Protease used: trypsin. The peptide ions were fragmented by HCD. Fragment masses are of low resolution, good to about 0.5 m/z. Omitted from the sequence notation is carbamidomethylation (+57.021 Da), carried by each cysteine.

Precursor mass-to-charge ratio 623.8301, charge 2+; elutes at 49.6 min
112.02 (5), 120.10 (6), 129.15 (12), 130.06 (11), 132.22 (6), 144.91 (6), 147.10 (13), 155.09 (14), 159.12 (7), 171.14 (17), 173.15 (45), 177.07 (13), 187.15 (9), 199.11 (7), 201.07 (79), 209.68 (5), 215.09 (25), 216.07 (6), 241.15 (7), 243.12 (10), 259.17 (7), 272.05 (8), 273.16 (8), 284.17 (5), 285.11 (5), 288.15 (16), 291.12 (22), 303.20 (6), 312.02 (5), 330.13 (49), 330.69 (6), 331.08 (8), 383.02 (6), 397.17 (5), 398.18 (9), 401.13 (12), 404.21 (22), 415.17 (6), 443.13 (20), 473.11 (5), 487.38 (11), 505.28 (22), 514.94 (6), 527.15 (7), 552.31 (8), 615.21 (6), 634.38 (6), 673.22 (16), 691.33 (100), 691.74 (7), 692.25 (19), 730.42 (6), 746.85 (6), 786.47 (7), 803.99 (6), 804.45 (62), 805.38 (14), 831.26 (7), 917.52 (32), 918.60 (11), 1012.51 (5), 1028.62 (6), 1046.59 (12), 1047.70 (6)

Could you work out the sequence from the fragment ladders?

The precursor at m/z 623.8301 with charge 2+ has a neutral mass of 1245.646 Da.

y ladder from the C-terminus, baseline water + proton = 19.018:
y1 147.10: +128.08 = K/Q
y3 291.12: +144.02 = possibly G + S (order not shown)
y4 404.21: +113.09 = L/I
y5 505.28: +101.07 = T
y6 634.38: +129.10 = E
y7 691.33: +56.95 = G
y8 804.45: +113.12 = L/I
y9 917.52: +113.07 = L/I
y10 1046.59: +129.07 = E
Interval from the last y ion to the full peptide (MH+): 200.06 = possibly A + E, or L/I + S, or T + V (order not shown)

The b series goes from the N-terminus, and its starting value is a proton (1.007):
b2 201.07: +200.06 = possibly A + E, or L/I + S, or T + V (order not shown)
b3 330.13: +129.06 = E
b4 443.13: +113.00 = L/I

Result: [gap 200.06]ELLGETL[gap 144.02](K/Q), incomplete where a mass is shown. Leu and Ile weigh the same, so both are written L.

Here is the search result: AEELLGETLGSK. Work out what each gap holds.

200.06: AE, 200.080 by calculation
144.02: GS, 144.053 by calculation
Total: 1245.645 Da calculated, 1245.646 Da from the precursor.

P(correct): 0.99
Interpreted peaks:
| m/z | ion |
|---|---|
| 129.15 | y1-H2O+ |
| 147.10 | y1+ |
| 173.15 | a2+ |
| 201.07 | b2+ |
| 291.12 | y3+ |
| 312.02 | b3-H2O+ |
| 330.13 | b3+ |
| 404.21 | y4+ |
| 415.17 | a4+ |
| 443.13 | b4+ |
| 505.28 | y5+ |
| 634.38 | y6+ |
| 691.33 | y7+ |
| 786.47 | y8-H2O+ |
| 804.45 | y8+ |
| 805.38 | y8+ 13C |
| 917.52 | y9+ |
| 918.60 | y9+ 13C |
| 1028.62 | y10-H2O+ |
| 1046.59 | y10+ |
| 1047.70 | y10+ 13C |